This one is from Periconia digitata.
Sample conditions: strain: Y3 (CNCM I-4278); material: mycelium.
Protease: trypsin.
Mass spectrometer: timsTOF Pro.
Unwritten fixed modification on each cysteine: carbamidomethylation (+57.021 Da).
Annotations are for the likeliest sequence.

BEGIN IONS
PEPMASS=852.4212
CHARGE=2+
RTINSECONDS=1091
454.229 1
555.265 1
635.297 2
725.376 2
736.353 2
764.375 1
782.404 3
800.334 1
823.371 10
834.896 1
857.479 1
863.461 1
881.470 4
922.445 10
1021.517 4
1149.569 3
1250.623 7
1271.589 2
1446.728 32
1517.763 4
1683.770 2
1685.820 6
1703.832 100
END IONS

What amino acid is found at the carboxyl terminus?
Residue: lysine (K).

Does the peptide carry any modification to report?
None.

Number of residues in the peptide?
Number of residues: 17.

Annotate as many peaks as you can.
{"b5": 454.23, "y6": 635.30, "y7": 736.35, "b8": 782.40, "y8": 823.37, "b9-18": 863.46, "b9": 881.47, "y9": 922.45, "y10": 1021.52, "y11": 1149.57, "y12": 1250.62, "b13": 1271.59, "y14": 1446.73, "y15": 1517.76, "precursor": 1703.83}

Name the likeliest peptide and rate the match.
- EGAPVTQVVSTSDQASK - 0.99

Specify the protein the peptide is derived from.
Uncharacterized protein (PDIGIT_LOCUS337, A0A9W4XD05), residues 191 to 207.